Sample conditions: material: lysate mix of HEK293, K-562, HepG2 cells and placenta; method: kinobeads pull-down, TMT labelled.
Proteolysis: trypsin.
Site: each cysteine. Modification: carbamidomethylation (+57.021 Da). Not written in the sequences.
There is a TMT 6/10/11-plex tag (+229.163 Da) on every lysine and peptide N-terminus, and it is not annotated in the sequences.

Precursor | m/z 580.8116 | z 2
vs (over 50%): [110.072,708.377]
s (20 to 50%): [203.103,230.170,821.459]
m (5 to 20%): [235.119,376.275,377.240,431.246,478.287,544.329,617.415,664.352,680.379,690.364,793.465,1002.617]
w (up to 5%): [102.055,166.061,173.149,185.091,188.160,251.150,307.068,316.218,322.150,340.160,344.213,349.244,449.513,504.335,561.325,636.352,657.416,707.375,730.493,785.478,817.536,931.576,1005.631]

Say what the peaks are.
  110.072 imm H
  708.377 b4
  203.103 y2
  230.170 cleaved tag
  821.459 b5
  680.379 a4
  793.465 a5
  377.240 b1
  690.364 b4-H2O
  478.287 b2
  235.119 internal HP
  561.325 b3-H2O
  251.150 internal IH
  349.244 a1
  102.055 imm E
  340.160 y3
  322.150 y3-H2O
  185.091 y2-H2O

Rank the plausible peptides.
- FTTEIHPS	0.98

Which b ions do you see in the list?
b1, b2, b4 and b5.